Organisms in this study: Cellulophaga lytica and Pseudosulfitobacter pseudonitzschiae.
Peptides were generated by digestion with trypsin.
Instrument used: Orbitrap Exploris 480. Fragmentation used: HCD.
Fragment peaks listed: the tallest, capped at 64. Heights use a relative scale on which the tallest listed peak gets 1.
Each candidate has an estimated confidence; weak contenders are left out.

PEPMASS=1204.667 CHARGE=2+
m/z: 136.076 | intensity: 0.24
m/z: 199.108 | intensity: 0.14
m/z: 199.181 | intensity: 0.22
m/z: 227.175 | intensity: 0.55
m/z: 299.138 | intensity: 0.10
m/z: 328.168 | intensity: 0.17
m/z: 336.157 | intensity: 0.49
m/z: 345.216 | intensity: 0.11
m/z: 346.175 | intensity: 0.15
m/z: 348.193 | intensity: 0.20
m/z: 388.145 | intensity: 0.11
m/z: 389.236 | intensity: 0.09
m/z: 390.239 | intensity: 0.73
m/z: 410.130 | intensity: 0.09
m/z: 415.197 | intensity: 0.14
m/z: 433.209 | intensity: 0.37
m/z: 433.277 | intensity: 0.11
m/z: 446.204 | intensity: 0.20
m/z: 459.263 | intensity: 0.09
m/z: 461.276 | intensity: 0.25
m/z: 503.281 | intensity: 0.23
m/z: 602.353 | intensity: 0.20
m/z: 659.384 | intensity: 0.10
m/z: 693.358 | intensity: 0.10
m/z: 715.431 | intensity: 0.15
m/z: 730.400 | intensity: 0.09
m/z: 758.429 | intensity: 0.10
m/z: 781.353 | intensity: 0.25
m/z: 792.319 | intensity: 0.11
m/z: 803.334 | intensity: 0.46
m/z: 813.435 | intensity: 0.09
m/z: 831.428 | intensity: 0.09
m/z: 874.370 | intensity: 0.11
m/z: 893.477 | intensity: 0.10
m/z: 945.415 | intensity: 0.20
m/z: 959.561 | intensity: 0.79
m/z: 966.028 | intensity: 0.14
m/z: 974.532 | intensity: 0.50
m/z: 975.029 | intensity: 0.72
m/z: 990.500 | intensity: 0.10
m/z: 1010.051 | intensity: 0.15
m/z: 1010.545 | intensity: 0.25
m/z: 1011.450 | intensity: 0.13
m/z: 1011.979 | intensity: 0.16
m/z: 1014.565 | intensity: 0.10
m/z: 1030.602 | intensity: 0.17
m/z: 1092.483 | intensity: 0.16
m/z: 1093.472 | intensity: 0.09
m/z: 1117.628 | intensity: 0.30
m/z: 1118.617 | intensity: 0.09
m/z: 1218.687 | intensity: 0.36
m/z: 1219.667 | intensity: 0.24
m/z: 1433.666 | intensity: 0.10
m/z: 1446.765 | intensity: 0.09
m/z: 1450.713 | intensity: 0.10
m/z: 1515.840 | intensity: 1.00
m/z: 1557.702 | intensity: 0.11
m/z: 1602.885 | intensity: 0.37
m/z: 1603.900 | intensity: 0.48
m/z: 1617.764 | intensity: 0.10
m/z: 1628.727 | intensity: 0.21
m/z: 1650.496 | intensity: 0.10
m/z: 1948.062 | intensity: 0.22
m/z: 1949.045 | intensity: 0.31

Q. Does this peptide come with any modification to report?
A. Negative.

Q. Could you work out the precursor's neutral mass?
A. 2407.319 Da, i.e. (m/z − 1.00728) × 2.

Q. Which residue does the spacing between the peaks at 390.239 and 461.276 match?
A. Difference 71.037, in line with alanine (A) (residue mass 71.037).

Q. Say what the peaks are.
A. 389.236 y3 +EIK; 503.281 y4 +N; 602.353 y5 +V; 715.431 y6 +L; 959.561 y8 +PF; 1030.602 y9 +A; 1117.628 y10 +S; 1218.687 y11 +T; 1515.840 y14 +PSL; 758.429 y14 2+; 1602.885 y15 +S; 1948.062 y18 +PTF; 974.532 y18 2+; 1010.051 y19 2+ +A; 227.175 b2 +IL; 390.239 b3 +Y; 461.276 b4 +A; 659.384 b6 +PT; 893.477 b8 +FS; 966.028 y18-NH3 2+; 199.181 a2; 199.108 internal-PT; 328.168 internal-PTF-H2O; 336.157 internal-TFS; 346.175 internal-PTF; 348.193 internal-LYA; 433.209 internal-YAPT; 136.076 immonium Y; 975.029 y18 2+ isotope; 1010.545 y19 2+ isotope; 1603.900 y15 isotope

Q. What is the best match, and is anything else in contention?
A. ILYAPTFSPSLTSAPFLVNEIK (0.99)

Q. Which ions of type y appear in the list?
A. y3, y4, y5, y6, y8, y9, y10, y11, y14, y15, y18 and y19.